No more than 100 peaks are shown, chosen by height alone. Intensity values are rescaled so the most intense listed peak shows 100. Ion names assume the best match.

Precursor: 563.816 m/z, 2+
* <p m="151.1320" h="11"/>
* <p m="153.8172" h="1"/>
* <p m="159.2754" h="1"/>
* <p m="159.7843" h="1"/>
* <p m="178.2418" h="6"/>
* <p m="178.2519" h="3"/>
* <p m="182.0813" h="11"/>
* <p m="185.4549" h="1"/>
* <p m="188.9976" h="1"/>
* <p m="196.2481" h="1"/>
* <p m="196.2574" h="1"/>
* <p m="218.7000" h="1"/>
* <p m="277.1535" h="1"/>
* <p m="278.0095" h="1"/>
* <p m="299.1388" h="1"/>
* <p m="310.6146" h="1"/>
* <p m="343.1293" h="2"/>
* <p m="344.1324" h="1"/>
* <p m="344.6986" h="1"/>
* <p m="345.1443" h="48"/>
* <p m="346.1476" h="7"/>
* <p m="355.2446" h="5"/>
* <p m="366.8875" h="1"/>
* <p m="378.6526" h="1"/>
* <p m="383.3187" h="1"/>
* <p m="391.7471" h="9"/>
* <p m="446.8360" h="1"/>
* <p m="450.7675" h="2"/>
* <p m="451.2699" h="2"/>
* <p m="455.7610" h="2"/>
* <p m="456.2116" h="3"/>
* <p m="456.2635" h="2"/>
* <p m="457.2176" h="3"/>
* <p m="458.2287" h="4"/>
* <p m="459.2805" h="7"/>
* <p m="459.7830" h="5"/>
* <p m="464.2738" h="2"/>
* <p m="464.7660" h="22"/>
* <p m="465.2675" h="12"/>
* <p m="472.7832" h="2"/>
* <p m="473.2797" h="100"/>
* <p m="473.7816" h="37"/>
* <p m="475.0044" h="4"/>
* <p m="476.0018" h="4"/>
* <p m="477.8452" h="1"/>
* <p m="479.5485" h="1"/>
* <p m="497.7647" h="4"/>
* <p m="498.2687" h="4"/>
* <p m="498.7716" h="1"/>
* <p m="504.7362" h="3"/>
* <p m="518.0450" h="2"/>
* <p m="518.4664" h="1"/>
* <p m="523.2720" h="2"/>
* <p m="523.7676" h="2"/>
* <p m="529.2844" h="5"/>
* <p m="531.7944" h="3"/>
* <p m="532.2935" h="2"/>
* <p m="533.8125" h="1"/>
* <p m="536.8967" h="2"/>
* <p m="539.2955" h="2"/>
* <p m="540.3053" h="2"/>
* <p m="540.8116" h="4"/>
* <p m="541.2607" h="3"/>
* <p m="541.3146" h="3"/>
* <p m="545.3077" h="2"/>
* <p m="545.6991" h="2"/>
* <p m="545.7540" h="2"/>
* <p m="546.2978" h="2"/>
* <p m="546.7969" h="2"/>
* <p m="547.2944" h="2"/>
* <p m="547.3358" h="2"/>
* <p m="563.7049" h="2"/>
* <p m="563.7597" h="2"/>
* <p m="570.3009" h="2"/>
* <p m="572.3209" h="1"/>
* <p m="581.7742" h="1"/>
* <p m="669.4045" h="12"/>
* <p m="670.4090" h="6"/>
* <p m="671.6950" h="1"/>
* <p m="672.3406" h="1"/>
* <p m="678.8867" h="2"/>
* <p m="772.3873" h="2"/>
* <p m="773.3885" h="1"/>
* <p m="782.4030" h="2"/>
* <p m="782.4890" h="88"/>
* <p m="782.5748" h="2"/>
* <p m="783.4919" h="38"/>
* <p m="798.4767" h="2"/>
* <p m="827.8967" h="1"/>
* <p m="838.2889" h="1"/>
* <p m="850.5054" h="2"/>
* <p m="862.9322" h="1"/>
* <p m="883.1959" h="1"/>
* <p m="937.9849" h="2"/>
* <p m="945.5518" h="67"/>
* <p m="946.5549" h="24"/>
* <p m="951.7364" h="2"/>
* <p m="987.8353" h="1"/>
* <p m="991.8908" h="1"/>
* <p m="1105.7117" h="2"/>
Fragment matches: 182.0813 y1 | 345.1443 y2 | 458.2287 y3 | 772.3873 y6 | 355.2446 b3 | 669.4045 b6 | 782.4890 b7 | 391.7471 b7^2+ | 945.5518 b8 | 473.2797 b8^2+ | 539.2955 b5-NH3 | 464.2738 b8-H2O^2+ | 464.7660 b8-NH3^2+ | 277.1535 internal LY | 346.1476 y2 13C | 465.2675 b8-NH3^2+ 13C | 473.7816 b8^2+ 13C | 670.4090 b6 13C | 773.3885 y6 13C | 783.4919 b7 13C | 946.5549 b8 13C
Match: RVVSNLLYY
Certainty: 98%
Chemical formula: C53H83N13O14; Calculated mass: 1125.6182 Da; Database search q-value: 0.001; From protein: PRA1 family protein 3 (ARL6IP5, O75915); Observed mass: 1125.617 Da; Order not fixed by the main ion series: R1-V3, S4-L6

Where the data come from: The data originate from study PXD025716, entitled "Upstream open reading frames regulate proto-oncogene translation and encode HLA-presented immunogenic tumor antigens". Sample organism: Homo sapiens. Experimental condition: material: CD34-enriched hematopoietic progenitor cells from mobilized blood; clinical group: benign (no hematological malignancy); extract: HLA class I peptides (W6/32 immunoaffinity); method: nano-LC-MS/MS, Orbitrap Fusion Lumos, CID, positive. Proteolytic digestion was not part of the sample preparation. Fragmentation was done with CID.